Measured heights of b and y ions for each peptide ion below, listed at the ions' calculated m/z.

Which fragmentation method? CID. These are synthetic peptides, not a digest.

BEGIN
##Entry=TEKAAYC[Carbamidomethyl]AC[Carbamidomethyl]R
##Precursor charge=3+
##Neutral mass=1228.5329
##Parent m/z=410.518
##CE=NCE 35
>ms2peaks
168.078/0.032 y2^2
175.119/0.085 y1
231.098/0.181 b2
251.137/0.009 b5^2
283.612/0.278 y4^2
332.669/0.160 b6^2
335.150/0.182 y2
359.193/0.016 b3
365.144/0.216 y5^2
406.187/0.459 y3
430.230/0.014 b4
436.181/0.015 y7^2
448.203/0.040 b8^2
500.229/1.000 y8^2
501.267/0.206 b5
528.218/0.011 b9^2
564.750/0.278 y9^2
566.217/0.418 y4
664.330/0.144 b6
729.281/0.015 y5
800.318/0.003 y6
824.361/0.020 b7
871.355/0.009 y7
895.398/0.002 b8
END

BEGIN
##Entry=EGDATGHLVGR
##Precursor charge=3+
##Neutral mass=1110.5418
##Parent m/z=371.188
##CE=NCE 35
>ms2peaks
166.108/0.003 y3^2
175.119/0.022 y1
187.071/0.006 b2
232.140/0.072 y2
291.180/0.490 y5^2
302.098/0.025 b3
319.690/1.000 y6^2
331.209/0.112 y3
334.635/0.007 b7^2
370.214/0.023 y7^2
391.177/0.009 b8^2
405.733/0.095 y8^2
444.293/0.156 y4
463.246/0.064 y9^2
469.222/0.003 b10^2
474.183/0.005 b5
491.757/0.009 y10^2
531.205/0.001 b6
581.352/0.012 y5
638.373/0.004 y6
668.263/0.001 b7
END

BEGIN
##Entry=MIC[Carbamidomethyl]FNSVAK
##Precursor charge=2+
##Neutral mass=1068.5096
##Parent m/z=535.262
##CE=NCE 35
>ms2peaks
218.150/0.042 y2
245.132/0.148 b2
317.218/0.009 y3
333.184/0.002 y6^2
404.250/0.045 y4
405.162/0.163 b3
413.200/0.205 y7^2
469.742/0.049 y8^2
518.293/0.125 y5
552.231/0.022 b4
665.362/0.269 y6
666.274/0.078 b5
753.306/0.016 b6
825.392/1.000 y7
852.374/0.026 b7
923.411/0.034 b8
938.476/0.046 y8
END

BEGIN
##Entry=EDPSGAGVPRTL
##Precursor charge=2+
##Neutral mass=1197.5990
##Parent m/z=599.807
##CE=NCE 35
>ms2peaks
233.150/0.006 y2
245.077/0.008 b2
342.130/0.002 b3
357.219/0.001 y7^2
385.730/0.002 y8^2
389.251/0.009 y3
429.162/0.015 b4
429.246/0.015 y9^2
477.772/0.923 y10^2
483.736/0.004 b10^2
486.183/1.000 b5
486.303/1.000 y4
534.259/0.030 b11^2
535.285/0.023 y11^2
557.220/0.122 b6
585.372/0.044 y5
614.242/0.023 b7
642.393/0.242 y6
713.310/0.458 b8
713.430/0.458 y7
770.452/0.063 y8
810.363/0.004 b9
857.484/0.017 y9
954.537/0.046 y10
966.464/0.008 b10
1067.512/0.001 b11
1069.564/0.001 y11
END

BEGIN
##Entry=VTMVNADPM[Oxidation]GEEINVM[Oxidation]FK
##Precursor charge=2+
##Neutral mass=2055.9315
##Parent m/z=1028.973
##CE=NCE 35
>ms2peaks
294.181/0.011 y2
332.164/0.027 b3
431.232/0.073 b4
441.217/0.215 y3
540.285/0.070 y4
545.275/0.049 b5
615.281/0.022 y10^2
616.312/0.098 b6
654.328/0.265 y5
663.807/0.073 y11^2
721.321/0.026 y12^2
731.339/0.404 b7
756.839/0.012 y13^2
767.412/0.117 y6
813.861/0.075 y14^2
828.392/0.010 b8
863.395/0.162 y15^2
896.455/0.148 y7
928.915/0.153 y16^2
975.427/0.047 b9
979.439/0.030 y17^2
1025.497/0.001 y8
1082.519/0.099 y9
1161.491/0.081 b11
1229.554/0.027 y10
1290.534/0.067 b12
1326.607/1.000 y11
1403.618/0.138 b13
1441.634/0.341 y12
1512.671/0.141 y13
1517.661/0.046 b14
1616.729/0.129 b15
1626.714/0.170 y14
1725.782/0.010 y15
1763.765/0.022 b16
1856.823/0.001 y16
1910.833/0.015 b17
END